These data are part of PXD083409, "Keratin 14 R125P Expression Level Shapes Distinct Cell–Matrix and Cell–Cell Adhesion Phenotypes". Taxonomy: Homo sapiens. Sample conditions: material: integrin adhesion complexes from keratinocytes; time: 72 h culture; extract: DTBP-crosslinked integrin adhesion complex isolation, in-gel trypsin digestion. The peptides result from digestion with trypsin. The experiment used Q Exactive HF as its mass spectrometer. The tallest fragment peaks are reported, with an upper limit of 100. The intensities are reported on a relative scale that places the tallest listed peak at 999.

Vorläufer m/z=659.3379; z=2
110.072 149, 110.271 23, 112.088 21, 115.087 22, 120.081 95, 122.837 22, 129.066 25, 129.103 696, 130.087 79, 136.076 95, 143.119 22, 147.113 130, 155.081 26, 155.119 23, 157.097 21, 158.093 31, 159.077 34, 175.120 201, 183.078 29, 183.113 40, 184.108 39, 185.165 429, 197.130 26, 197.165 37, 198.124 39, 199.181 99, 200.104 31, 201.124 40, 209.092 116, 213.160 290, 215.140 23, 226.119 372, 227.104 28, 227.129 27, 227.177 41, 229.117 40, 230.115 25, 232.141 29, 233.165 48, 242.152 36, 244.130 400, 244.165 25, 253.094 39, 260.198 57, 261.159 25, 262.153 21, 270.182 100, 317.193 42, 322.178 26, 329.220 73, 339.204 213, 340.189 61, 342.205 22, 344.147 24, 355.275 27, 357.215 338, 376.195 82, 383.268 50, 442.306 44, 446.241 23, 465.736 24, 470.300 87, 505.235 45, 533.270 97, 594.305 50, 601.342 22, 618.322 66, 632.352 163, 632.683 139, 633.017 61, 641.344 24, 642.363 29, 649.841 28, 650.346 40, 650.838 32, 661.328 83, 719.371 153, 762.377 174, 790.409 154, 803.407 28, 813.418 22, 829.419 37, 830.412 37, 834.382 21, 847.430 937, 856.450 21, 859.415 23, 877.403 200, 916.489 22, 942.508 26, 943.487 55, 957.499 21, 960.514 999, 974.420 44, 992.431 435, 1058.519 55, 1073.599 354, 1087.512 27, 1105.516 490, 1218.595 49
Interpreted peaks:
y1 175.120
y3 317.193
y4 446.241
y5 533.270
y6 661.328
y7 762.377
y8 877.403
y9 992.431
y10 1105.516
y11 1218.595
b2 213.160
y1-17 158.093
y9-18 974.420
y10-18 1087.512
a2 185.165
LLD internal 342.205
LDD internal 344.147
R-17 immonium 112.088
First choice: VLLDDTQSEAAR, probability 99%
Modifications: none; Calculated mass: 1316.6572 Da; Error: +3.1 ppm; Explained intensity: 25%; Backbone bonds with an ion: 10 of 11; Protein's organism: Homo sapiens; Residues whose order the peaks leave open: none